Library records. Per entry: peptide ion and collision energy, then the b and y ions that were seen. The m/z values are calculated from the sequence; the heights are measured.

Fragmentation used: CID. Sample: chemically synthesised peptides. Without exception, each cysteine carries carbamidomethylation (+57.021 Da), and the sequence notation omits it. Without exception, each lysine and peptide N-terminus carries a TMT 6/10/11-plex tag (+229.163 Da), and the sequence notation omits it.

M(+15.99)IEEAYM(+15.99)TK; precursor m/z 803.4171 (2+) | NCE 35
376.2757; 69 "y_1"
377.2056; 69 "b_1"
477.3234; 65 "y_2"
490.2897; 46 "b_2"
619.3323; 77 "b_3"
624.3588; 46 "y_3"
748.3749; 100 "b_4"
787.4221; 58 "y_4"
819.4120; 50 "b_5"
858.4592; 85 "y_5"
982.4753; 52 "b_6"
987.5018; 88 "y_6"
1116.5444; 63 "y_7"
1129.5107; 30 "b_7"
1229.6285; 80 "y_8"
1230.5583; 67 "b_8"

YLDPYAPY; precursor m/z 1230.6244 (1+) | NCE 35
393.2336; 4 "b_1"
506.3176; 6 "b_2"
610.2871; 1 "y_5"
621.3445; 100 "b_3"
718.3973; 2 "b_4"
881.4606; 25 "b_5"
952.4977; 90 "b_6"
1049.5505; 4 "b_7"

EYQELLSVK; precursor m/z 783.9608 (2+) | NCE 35
359.2128; 39 "b_1"
376.2757; 62 "y_1"
475.3441; 32 "y_2"
522.2761; 35 "b_2"
523.3264; 6 "y_7++"
562.3762; 100 "y_3"
650.3347; 63 "b_3"
675.4603; 67 "y_4"
788.5443; 13 "y_5"
892.4614; 88 "b_5"
917.5869; 37 "y_6"
1005.5454; 78 "b_6"
1045.6455; 27 "y_7"
1092.5775; 34 "b_7"
1191.6459; 7 "b_8"
1208.7089; 50 "y_8"